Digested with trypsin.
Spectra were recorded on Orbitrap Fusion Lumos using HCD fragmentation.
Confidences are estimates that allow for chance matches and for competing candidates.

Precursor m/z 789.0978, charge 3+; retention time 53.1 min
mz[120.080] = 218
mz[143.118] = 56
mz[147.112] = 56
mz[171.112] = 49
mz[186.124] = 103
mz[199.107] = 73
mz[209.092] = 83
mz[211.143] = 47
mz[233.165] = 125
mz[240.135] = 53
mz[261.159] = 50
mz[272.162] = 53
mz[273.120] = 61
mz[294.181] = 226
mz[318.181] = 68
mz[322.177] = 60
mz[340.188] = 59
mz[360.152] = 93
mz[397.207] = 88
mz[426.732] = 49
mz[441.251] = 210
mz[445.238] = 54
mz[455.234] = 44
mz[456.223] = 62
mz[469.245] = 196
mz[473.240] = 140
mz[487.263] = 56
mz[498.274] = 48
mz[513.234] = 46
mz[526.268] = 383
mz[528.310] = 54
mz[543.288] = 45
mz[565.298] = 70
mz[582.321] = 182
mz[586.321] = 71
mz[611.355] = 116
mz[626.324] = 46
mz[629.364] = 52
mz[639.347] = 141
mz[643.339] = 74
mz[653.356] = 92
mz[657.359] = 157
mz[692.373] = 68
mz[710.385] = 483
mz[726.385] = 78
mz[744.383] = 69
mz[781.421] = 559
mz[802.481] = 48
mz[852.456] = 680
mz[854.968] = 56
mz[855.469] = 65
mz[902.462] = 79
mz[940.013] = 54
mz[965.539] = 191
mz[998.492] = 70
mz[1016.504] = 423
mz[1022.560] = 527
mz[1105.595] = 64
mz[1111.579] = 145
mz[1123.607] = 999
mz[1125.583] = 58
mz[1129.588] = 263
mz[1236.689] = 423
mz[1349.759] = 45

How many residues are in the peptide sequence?
23 residues in total.

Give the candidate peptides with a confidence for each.
EPLFGISTGNIITGLAAGAK[Carbamidomethyl]SYK
P(correct): 90%

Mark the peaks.
120.080 [Imm-F], 143.118 [int(GI-CO)], 147.112 [y1], 171.112 [int(GI)], 199.107 [y3 2+], 209.092 [b2-H2O], 211.143 [int(PL)], 233.165 [int(LF-CO)], 261.159 [int(LF)], 272.162 [int(ITG)], 273.120 [int(TGN)], 318.181 [y5-H2O 2+], 322.177 [b3-H2O], 340.188 [b3], 360.152 [int(STGN)], 397.207 [y3], 426.732 [y8 2+], 469.245 [b4-H2O], 487.263 [b4], 526.268 [b5-H2O], 565.298 [y4-NH3], 582.321 [y4], 629.364 [a6], 639.347 [b6-H2O], 653.356 [y5], 657.359 [b6], 692.373 [y6-H2O], 710.385 [y6], 726.385 [b7-H2O], 744.383 [b7], 781.421 [y7], 852.456 [y8], 854.968 [y17 2+], 855.469 [y17 2+ iso1], 902.462 [b9], 940.013 [y19 2+], 965.539 [y9], 998.492 [b10-H2O], 1016.504 [b10], 1022.560 [y10], 1105.595 [y11-H2O], 1111.579 [b11-H2O], 1123.607 [y11], 1129.588 [b11], 1236.689 [y12], 1349.759 [y13]

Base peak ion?
The peak at m/z 1123.607 is assigned to y11, which represents the last 11 residues (TGLAAGAKSYK), charge 1+.

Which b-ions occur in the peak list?
b3, b4, b6, b7, b9, b10 and b11.

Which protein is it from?
Carbamoyl-phosphate synthase [ammonia], mitochondrial (Cps1, Q8C196), residues 288 to 310.